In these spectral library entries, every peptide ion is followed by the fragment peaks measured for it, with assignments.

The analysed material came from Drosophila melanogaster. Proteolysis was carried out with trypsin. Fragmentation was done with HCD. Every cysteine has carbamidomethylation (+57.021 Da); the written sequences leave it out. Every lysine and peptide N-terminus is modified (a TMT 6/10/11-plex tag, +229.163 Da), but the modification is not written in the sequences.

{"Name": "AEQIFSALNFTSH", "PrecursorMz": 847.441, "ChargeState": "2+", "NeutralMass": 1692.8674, "productMz": [103.055, 110.072, 120.081, 136.076, 138.608, 156.077, 156.080, 159.092, 208.072, 217.097, 225.098, 228.134, 230.171, 230.177, 234.124, 243.109, 262.119, 273.213, 279.101, 301.207, 344.157, 376.276, 379.201, 402.256, 430.250, 442.324, 447.277, 530.314, 558.309, 589.265, 643.398, 671.393, 818.462, 819.467, 887.481, 888.486, 905.493, 906.495, 959.525, 977.534], "intensity": [5, 83, 70, 7, 6, 100, 6, 11, 7, 9, 23, 6, 42, 7, 7, 32, 7, 12, 6, 21, 6, 12, 6, 13, 31, 5, 11, 18, 69, 8, 16, 38, 5, 18, 8, 11, 13, 14, 5, 8], "assignment": ["", "immonium H", "immonium F", "", "", "y1", "", "", "", "", "y2-H2O", "internal-LN", "whole tag", "", "internal-NF-CO", "y2", "internal-NF", "a1", "", "b1", "y3", "", "", "a2", "b2", "", "", "a3", "b3", "", "a4", "b4", "b5", "", "b6-H2O", "", "b6", "b6 M+1", "", ""]}
ID confidence: firm